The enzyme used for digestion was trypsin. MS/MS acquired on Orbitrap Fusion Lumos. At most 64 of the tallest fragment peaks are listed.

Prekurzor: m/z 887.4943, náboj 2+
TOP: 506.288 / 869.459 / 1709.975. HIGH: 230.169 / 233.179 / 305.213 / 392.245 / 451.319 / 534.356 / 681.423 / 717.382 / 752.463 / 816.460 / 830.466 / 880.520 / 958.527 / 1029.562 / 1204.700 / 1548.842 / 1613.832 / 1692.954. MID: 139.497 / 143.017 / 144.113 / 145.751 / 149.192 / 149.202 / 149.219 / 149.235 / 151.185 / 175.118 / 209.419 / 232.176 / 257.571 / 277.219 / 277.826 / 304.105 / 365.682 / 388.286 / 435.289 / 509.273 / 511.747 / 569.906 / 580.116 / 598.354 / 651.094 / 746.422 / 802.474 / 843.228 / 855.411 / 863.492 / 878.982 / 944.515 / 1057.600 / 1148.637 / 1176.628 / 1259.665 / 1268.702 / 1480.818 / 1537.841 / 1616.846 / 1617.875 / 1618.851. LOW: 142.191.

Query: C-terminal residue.
K, that is, lysine.

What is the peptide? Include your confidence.
1. [+304.2071]-SNPNIQAFM[+15.9949]K[+304.2071] | 0.99

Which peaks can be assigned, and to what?
305.213 is tag ion, 392.245 is b1, 451.319 is y1, 506.288 is b2, 534.356 is y2-CH4SO, 598.354 is y2, 681.423 is y3-CH4SO, 717.382 is b4, 752.463 is y4-CH4SO, 802.474 is a5, 816.460 is y4, 830.466 is b5, 878.982 is precursor-NH3++, 880.520 is y5-CH4SO, 944.515 is y5, 958.527 is b6, 1029.562 is b7, 1057.600 is y6, 1148.637 is a8, 1176.628 is b8, 1204.700 is y8-CH4SO, 1259.665 is b9-CH4SO, 1268.702 is y8

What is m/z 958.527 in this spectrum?
That's b6 at m/z 958.527, in other words the first 6 residues (SNPNIQ), charge 1+.

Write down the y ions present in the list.
y1, y2, y4, y5, y6 and y8.